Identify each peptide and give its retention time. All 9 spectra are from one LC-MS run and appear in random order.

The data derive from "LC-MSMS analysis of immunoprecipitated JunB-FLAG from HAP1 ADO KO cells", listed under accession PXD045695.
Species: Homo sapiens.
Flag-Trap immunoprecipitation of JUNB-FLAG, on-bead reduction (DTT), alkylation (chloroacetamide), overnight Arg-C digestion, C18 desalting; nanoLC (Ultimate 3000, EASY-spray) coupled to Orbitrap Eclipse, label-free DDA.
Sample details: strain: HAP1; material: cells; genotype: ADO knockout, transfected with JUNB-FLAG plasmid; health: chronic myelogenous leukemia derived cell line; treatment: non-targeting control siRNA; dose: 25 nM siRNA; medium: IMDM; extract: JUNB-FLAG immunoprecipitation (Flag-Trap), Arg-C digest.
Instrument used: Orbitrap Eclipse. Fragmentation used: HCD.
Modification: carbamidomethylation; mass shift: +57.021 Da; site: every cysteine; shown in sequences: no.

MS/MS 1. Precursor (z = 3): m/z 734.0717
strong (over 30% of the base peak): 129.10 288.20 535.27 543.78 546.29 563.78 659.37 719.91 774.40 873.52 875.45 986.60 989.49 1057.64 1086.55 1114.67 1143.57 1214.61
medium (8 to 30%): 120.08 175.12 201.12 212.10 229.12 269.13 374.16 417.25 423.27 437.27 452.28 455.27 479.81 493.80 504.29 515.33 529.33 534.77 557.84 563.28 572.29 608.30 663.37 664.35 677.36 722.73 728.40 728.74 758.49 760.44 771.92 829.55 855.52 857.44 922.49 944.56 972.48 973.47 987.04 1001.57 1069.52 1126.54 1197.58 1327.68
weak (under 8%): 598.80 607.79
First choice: LDKFKQLLAGPNTDLEELR (near certain)
What each peak is:
  175.12 y1
  288.20 y2
  417.25 y3
  546.29 y4
  659.37 y5
  774.40 y6
  875.45 y7
  989.49 y8
  1086.55 y9
  543.78 y9²⁺
  1143.57 y10
  572.29 y10²⁺
  1214.61 y11
  1327.68 y12
  664.35 y12²⁺
  922.49 y16²⁺
  229.12 b2
  504.29 b4
  760.44 b6
  873.52 b7
  437.27 b7²⁺
  986.60 b8
  493.80 b8²⁺
  1057.64 b9
  529.33 b9²⁺
  1114.67 b10
  557.84 b10²⁺
  857.44 y7-H2O
  1069.52 y9-NH3
  534.77 y9-H2O²⁺
  535.27 y9-NH3²⁺
  1126.54 y10-NH3
  563.28 y10-H2O²⁺
  563.78 y10-NH3²⁺
  1197.58 y11-NH3
  598.80 y11-H2O²⁺
  855.52 b7-H2O
  201.12 a2
  728.40 prec-NH3³⁺
  212.10 PN internal
  269.13 GPN internal
  120.08 F immonium
  728.74 prec-NH3³⁺ 13C
RT (min): 53.8

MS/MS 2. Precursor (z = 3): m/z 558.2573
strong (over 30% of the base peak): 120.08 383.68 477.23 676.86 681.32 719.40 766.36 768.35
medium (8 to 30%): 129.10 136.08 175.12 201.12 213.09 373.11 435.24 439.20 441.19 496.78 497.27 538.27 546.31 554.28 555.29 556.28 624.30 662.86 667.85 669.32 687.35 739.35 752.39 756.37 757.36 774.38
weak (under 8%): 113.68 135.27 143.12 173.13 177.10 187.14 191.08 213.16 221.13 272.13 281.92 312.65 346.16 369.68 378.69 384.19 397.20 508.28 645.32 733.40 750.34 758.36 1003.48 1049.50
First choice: QPFTVNSMSGFGMNR (near certain)
What each peak is:
  175.12 y1
  477.23 y4
  624.30 y5
  312.65 y5²⁺
  681.32 y6
  768.35 y7
  687.35 b6
  774.38 b7
  272.13 y2-NH3
  750.34 y7-H2O
  441.19 y8-H2O²⁺
  555.29 b5-H2O
  556.28 b5-NH3
  756.37 b7-H2O
  757.36 b7-NH3
  173.13 TV-CO internal
  201.12 TV internal
  120.08 F immonium
RT (min): 55.2

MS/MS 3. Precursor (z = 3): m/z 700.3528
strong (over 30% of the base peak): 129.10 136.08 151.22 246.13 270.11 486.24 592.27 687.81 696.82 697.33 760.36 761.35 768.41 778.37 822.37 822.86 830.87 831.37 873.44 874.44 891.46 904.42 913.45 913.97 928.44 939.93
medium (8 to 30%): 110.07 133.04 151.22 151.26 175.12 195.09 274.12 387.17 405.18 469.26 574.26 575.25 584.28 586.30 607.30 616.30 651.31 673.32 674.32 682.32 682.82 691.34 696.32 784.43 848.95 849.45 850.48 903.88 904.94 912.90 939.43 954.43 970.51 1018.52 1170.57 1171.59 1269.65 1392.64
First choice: CLEEGKLVNKCALDFFR (near certain)
What each peak is:
  175.12 y1
  469.26 y3
  584.28 y4
  768.41 y6
  928.44 y7
  1170.57 y9
  1269.65 y10
  784.43 y13²⁺
  848.95 y14²⁺
  274.12 b2
  133.04 a1
  246.13 a2
  849.45 y14²⁺ 13C
RT (min): 52.2

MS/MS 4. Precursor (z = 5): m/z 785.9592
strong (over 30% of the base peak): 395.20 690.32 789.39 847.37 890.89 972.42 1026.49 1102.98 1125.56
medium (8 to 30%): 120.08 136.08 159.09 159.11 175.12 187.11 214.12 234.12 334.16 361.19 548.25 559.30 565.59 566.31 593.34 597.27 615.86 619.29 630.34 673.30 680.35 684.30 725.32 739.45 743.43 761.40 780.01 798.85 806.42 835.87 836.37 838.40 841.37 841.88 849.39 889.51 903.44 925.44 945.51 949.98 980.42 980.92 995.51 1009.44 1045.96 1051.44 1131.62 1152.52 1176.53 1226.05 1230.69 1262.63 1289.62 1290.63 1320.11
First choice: REFDAAVNSGELWFVNFYSPGCSHCHDLAPTWR (near certain)
What each peak is:
  175.12 y1
  559.30 y4
  630.34 y5
  743.43 y6
  995.51 y8
  798.85 y13²⁺
  847.37 y14²⁺
  890.89 y15²⁺
  972.42 y16²⁺
  1045.96 y17²⁺
  1102.98 y18²⁺
  1152.52 y19²⁺
  1226.05 y20²⁺
  548.25 b4
  619.29 b5
  690.32 b6
  789.39 b7
  395.20 b7²⁺
  903.44 b8
  1176.53 b11
  1289.62 b12
  673.30 b6-NH3
  761.40 a7
  214.12 VN internal
  334.16 WF internal
  361.19 FVN internal
  120.08 F immonium
  136.08 Y immonium
  159.09 W immonium
  1290.63 b12 13C
RT (min): 63.8

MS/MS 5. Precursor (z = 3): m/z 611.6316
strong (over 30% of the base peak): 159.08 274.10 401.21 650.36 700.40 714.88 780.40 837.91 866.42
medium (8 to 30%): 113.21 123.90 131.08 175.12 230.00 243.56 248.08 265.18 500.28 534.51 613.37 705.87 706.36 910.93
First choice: TGDMESQRDLSLVPER (near certain)
What each peak is:
  175.12 y1
  401.21 y3
  500.28 y4
  613.37 y5
  700.40 y6
  650.36 y11²⁺
  714.88 y12²⁺
  780.40 y13²⁺
  837.91 y14²⁺
  866.42 y15²⁺
  159.08 b2
  274.10 b3
  705.87 y12-H2O²⁺
  706.36 y12-NH3²⁺
  131.08 a2
RT (min): 37.8

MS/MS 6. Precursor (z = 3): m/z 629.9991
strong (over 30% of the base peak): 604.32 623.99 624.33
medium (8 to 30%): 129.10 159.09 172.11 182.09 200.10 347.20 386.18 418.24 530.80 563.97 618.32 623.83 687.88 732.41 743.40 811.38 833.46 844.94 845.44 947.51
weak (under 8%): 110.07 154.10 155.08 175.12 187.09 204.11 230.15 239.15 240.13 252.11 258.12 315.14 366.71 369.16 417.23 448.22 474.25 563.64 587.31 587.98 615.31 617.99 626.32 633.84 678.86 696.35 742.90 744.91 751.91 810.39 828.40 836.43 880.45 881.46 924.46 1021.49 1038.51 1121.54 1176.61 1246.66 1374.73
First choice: QAWQKADINTKWAATR (near certain)
What each peak is:
  175.12 y1
  347.20 y3
  418.24 y4
  604.32 y5
  732.41 y6
  366.71 y6²⁺
  833.46 y7
  417.23 y7²⁺
  947.51 y8
  474.25 y8²⁺
  530.80 y9²⁺
  1246.66 y11
  623.83 y11²⁺
  1374.73 y12
  687.88 y12²⁺
  751.91 y13²⁺
  844.94 y14²⁺
  563.64 y14³⁺
  880.45 y15²⁺
  587.31 y15³⁺
  200.10 b2
  386.18 b3
  828.40 b7
  615.31 y11-NH3²⁺
  678.86 y12-H2O²⁺
  742.90 y13-H2O²⁺
  743.40 y13-NH3²⁺
  836.43 y14-NH3²⁺
  182.09 b2-H2O
  369.16 b3-NH3
  696.35 b6-NH3
  810.39 b7-H2O
  811.38 b7-NH3
  924.46 b8-NH3
  1038.51 b9-NH3
  633.84 b11-H2O²⁺
  172.11 a2
  623.99 prec-H2O³⁺
  624.33 prec-NH3³⁺
  230.15 TK internal
  258.12 AW internal
  315.14 WQ internal
  159.09 W immonium
  563.97 y14³⁺ 13C
  845.44 y14²⁺ 13C
RT (min): 33.5

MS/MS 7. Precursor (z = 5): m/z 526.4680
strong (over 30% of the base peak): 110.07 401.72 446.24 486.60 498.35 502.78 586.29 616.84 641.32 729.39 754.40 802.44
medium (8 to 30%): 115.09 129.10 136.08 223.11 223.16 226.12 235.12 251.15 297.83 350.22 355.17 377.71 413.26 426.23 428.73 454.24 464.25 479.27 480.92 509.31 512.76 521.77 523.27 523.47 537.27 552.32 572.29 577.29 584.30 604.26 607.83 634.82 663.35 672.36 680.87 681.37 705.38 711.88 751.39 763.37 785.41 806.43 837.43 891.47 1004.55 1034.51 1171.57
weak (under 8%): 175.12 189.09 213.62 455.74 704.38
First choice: HPYKMNLASEPQEVLHIGSAHNR (near certain)
What each peak is:
  175.12 y1
  426.23 y3
  213.62 y3²⁺
  584.30 y5
  641.32 y6
  754.40 y7
  377.71 y7²⁺
  891.47 y8
  446.24 y8²⁺
  297.83 y8³⁺
  1004.55 y9
  502.78 y9²⁺
  552.32 y10²⁺
  616.84 y11²⁺
  680.87 y12²⁺
  729.39 y13²⁺
  486.60 y13³⁺
  837.43 y15²⁺
  235.12 b2
  521.77 b9²⁺
  1171.57 b10
  586.29 b10²⁺
  634.82 b11²⁺
  763.37 b13²⁺
  663.35 b17³⁺
  607.83 y11-H2O²⁺
  672.36 y12-NH3²⁺
  785.41 y14-NH3²⁺
  512.76 b9-H2O²⁺
  577.29 b10-H2O²⁺
  223.16 LH-CO internal
  226.12 PQ internal
  251.15 LH internal
  350.22 VLH internal
  355.17 EPQ internal
  454.24 PQEV internal
  479.27 EVLH internal
  704.38 PQEVLH internal
  110.07 H immonium
  136.08 Y immonium
  681.37 y12²⁺ 13C
RT (min): 36.4

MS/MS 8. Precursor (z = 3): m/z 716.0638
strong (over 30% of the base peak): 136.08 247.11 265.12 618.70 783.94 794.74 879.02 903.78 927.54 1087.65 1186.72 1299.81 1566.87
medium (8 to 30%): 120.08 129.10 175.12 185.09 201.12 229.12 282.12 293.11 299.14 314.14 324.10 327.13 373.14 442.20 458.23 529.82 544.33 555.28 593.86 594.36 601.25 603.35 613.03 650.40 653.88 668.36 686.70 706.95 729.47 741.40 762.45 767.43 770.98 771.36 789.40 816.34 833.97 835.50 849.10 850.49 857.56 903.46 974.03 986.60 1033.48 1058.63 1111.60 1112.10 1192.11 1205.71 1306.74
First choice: EYPSEQIIVTEKTNILLR (near certain)
What each peak is:
  175.12 y1
  729.47 y6
  857.56 y7
  986.60 y8
  1087.65 y9
  544.33 y9²⁺
  1186.72 y10
  593.86 y10²⁺
  1299.81 y11
  650.40 y11²⁺
  706.95 y12²⁺
  770.98 y13²⁺
  835.50 y14²⁺
  879.02 y15²⁺
  927.54 y16²⁺
  618.70 y16³⁺
  293.11 b2
  265.12 a2
  185.09 PS internal
  201.12 VT internal
  314.14 PSE internal
  442.20 PSEQ internal
  458.23 SEQI internal
  555.28 PSEQI internal
  668.36 PSEQII internal
  136.08 Y immonium
  594.36 y10²⁺ 13C
RT (min): 56.4

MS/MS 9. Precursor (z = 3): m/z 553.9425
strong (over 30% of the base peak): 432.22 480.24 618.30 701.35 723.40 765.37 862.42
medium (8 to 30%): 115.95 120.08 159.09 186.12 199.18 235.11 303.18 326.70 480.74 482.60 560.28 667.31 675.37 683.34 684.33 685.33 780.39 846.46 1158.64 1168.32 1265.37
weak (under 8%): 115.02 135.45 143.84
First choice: ENSKELPPFWEQR (near certain)
What each peak is:
  303.18 y2
  432.22 y3
  618.30 y4
  765.37 y5
  862.42 y6
  480.24 y7²⁺
  701.35 b6
  683.34 b6-H2O
  780.39 b7-H2O
  120.08 F immonium
  159.09 W immonium
RT (min): 44.5